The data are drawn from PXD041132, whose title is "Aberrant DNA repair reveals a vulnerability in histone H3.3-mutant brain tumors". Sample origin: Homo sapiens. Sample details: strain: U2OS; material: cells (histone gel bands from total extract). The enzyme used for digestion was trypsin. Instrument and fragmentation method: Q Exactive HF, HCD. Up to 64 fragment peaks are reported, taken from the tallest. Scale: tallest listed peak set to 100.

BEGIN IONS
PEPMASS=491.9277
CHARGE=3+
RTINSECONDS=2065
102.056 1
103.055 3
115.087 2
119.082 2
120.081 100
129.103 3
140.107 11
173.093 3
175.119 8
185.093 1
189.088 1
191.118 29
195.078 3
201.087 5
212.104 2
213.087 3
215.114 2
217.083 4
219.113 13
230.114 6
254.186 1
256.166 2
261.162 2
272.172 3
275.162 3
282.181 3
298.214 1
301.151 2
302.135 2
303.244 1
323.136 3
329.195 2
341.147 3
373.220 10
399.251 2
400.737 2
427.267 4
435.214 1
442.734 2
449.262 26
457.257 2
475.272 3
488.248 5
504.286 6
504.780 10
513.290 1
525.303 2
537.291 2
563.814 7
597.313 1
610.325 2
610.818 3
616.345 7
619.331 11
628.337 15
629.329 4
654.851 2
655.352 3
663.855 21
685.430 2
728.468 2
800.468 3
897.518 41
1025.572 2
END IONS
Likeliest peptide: FAETQPK[+56.0262]KDTPR, fairly confident
Elemental formula: C65H104N18O21 | Theoretical neutral mass: 1472.7623 Da | Cleavages seen: 11 of 11 | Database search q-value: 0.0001 | Precursor neutral mass: 1472.761 Da | Stretches of unproven order: none
Peaks accounted for: y(1) 175.119; y(2) 272.172; y(3) 373.220; y(4) 488.248; y(5) 616.345; y(6) 800.468; y(6) 2+ 400.737; y(7) 897.518; y(7) 2+ 449.262; y(8) 1025.572; y(8) 2+ 513.290; y(9) 2+ 563.814; y(10) 2+ 628.337; y(11) 2+ 663.855; b(2) 219.113; y(8)-H2O 2+ 504.286; y(8)-NH3 2+ 504.780; y(10)-H2O 2+ 619.331; y(11)-H2O 2+ 654.851; a(2) 191.118; int(AE-CO) 173.093; int(DT-CO) 189.088; int(AE) 201.087; int(TQ-H2O) 212.104; int(DT) 217.083; int(TQ) 230.114; int(PK[+56.0262]-CO) 254.186; int(PK[+56.0262]) 282.181; int(AET) 302.135; int(PK[+56.0262]KD) 525.303; Imm-E 102.056; Imm-F 120.081; y(11)-H2O 2+ isotope 655.352